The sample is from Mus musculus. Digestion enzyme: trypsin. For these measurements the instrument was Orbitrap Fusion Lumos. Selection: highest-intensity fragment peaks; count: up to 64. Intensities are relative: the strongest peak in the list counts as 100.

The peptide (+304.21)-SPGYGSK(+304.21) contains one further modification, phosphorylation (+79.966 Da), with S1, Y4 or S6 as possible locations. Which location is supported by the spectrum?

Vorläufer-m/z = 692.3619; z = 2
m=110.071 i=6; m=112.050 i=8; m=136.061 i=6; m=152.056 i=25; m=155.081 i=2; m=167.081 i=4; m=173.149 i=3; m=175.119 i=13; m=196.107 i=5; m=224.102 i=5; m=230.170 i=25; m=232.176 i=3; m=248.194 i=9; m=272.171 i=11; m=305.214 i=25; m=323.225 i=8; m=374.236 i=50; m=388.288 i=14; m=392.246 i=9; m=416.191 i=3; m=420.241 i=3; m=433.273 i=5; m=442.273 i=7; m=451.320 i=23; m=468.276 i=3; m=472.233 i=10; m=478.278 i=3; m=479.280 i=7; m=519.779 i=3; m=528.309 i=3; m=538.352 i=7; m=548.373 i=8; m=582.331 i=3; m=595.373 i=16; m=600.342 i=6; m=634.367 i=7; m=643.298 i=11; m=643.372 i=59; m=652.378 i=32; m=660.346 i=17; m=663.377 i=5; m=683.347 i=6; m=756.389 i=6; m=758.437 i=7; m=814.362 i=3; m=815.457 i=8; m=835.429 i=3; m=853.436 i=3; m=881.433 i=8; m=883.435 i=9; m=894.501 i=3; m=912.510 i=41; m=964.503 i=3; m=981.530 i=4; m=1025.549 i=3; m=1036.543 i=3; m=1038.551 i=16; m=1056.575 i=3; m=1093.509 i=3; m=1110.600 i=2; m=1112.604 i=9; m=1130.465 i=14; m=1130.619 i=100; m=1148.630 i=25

Compatible with y4 at 758.437, y5 at 815.457 and y6 at 912.510: S1. Not compatible: Y4. The evidence from y3 at 595.373, y5 at 815.457 and y6 at 912.510 fits S1 and not S6. Site assignment: S1 ((+304.21)-S(+79.97)PGYGSK(+304.21)).

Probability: 99%
Ion assignments: 305.214: intact tag | 451.320: y1 | 528.309: b3-H3PO4 | 538.352: y2 | 595.373: y3 | 643.372: parent-H3PO4 2+ | 758.437: y4 | 815.457: y5 | 835.429: b6-H3PO4 | 894.501: y6-H2O | 912.510: y6